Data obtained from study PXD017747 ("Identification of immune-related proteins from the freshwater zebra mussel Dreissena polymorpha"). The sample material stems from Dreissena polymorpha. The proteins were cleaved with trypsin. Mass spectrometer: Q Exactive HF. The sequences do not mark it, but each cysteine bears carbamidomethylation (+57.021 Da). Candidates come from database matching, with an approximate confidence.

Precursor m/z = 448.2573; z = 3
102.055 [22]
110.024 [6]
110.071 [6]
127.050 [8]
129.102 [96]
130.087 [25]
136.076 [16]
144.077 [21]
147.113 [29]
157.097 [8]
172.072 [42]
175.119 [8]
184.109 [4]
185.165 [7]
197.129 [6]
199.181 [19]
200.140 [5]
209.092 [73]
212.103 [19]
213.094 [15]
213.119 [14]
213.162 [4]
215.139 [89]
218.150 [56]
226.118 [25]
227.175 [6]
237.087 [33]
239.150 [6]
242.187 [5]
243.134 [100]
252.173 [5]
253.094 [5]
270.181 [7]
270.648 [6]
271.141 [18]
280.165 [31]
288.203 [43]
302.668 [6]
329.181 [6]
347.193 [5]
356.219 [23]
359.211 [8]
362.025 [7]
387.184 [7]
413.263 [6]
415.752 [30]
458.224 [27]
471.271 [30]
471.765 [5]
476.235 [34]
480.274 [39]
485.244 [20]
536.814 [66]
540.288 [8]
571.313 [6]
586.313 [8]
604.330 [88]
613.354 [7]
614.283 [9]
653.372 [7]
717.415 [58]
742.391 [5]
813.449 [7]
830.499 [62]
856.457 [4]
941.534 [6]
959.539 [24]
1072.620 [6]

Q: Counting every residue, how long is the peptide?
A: Number of residues: 12.

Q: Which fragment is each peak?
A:
147.113: y1 +K
218.150: y2 +A
347.193: y3 +E
476.235: y4 +E
604.330: y5 +K
302.668: y5^2
717.415: y6 +I
359.211: y6^2
830.499: y7 +I
415.752: y7^2
959.539: y8 +E
480.274: y8^2
1072.620: y9 +L
536.814: y9^2
172.072: b2 +NG
271.141: b3 +V
129.102: y1-18
130.087: y1-17
200.140: y2-18
329.181: y3-18
458.224: y4-18
941.534: y8-18
471.271: y8-18^2
471.765: y8-17^2
144.077: a2
157.097: int. GV
199.181: int. II-28
215.139: int. LE-28
227.175: int. II
242.187: int. IK
243.134: int. LE
270.181: int. GVL
356.219: int. LEI
387.184: int. KEE
102.055: immonium E

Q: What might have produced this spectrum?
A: NGVLEIIKEEAK
Estimated confidence: 99%

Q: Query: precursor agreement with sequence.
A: -0.2 ppm, based on a calculated m/z of 448.2574.

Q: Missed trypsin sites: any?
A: missed=1; after K8.

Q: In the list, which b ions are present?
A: b2 and b3.

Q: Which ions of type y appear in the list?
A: y1, y2, y3, y4, y5, y6, y7, y8 and y9.